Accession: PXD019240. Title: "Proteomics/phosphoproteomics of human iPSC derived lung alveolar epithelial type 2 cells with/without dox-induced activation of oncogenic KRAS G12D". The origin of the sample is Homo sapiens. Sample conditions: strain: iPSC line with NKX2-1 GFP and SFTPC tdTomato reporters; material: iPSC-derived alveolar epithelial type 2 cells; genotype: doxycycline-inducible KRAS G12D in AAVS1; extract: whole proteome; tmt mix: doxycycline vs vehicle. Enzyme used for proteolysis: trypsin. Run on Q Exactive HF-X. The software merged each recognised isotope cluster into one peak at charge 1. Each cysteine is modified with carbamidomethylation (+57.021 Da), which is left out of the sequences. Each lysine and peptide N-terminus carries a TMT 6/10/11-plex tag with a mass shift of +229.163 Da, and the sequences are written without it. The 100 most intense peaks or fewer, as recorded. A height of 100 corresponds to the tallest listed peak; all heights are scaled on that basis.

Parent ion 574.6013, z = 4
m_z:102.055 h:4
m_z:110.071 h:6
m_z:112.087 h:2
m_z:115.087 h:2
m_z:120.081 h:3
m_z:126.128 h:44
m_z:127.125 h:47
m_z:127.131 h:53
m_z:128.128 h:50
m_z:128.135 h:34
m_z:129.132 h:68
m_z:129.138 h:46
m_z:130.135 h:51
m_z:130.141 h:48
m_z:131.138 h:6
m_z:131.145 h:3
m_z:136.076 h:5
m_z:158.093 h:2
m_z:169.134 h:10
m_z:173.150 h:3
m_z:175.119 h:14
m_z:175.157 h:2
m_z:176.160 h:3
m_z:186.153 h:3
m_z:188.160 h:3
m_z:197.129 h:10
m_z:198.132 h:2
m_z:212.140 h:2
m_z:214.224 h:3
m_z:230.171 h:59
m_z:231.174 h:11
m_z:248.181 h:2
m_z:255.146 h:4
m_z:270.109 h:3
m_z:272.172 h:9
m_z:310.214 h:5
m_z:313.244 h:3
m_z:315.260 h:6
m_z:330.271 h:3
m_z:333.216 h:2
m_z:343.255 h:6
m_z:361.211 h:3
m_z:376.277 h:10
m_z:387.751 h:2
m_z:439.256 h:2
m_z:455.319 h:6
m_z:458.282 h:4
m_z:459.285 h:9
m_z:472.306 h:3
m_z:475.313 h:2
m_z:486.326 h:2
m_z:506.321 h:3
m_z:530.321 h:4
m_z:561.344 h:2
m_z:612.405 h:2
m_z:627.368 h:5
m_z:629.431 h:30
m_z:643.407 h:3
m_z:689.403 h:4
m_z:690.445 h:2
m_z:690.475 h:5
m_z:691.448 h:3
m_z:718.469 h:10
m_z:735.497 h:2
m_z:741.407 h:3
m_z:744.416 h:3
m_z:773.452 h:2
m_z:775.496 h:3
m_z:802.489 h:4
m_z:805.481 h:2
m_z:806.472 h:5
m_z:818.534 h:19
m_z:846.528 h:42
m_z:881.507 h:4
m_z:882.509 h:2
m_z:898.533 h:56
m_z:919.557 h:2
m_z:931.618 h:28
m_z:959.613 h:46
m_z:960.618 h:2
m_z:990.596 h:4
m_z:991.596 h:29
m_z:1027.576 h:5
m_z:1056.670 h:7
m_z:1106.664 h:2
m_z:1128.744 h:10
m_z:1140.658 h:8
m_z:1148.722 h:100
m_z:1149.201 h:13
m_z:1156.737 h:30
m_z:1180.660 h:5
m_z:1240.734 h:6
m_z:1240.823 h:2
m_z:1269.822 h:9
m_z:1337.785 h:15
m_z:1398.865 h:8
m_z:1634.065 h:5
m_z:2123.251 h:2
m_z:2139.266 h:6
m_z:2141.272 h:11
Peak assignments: y1 at 175.12; y2 at 272.17; y3 at 629.43; y6 at 898.53; y7 at 1027.58; y8 at 1140.66; b1 at 361.21; b2 at 718.47; b3 at 846.53; b4 at 959.61; b5 at 1056.67; y1-NH3 at 158.09; y2-NH3 at 255.15; y3-NH3 at 612.41; y6-NH3 at 881.51; a1 at 333.22; a2 at 690.48; a3 at 818.53; a4 at 931.62; int PGD at 270.11; int LPV at 310.21; int PVLE at 439.26; int PGDK at 627.37; immonium E at 102.06; immonium R-NH3 at 112.09; whole tag at 230.17; reporter at 126.13; reporter at 127.13; reporter at 127.13; reporter at 128.13; reporter at 128.14; reporter at 129.13; reporter at 129.14; reporter at 130.14; reporter at 130.14; reporter at 131.14; reporter at 131.15; whole tag M+1 at 231.17; y6-NH3 M+1 at 882.51; b4 M+1 at 960.62
Top candidate: MKQLPVLEPGDKPR
How sure: almost certain, 99%
Modifications: only the fixed ones; Chemical formula: C95[13C]12H182N23[15N]3O26S; Share of listed intensity explained: 67%; Bonds covered: 11 of 13; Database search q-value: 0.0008; Protein: Rab9 effector protein with kelch motifs (RABEPK, Q7Z6M1); Organism: Homo sapiens; Neutral mass: 2294.376 Da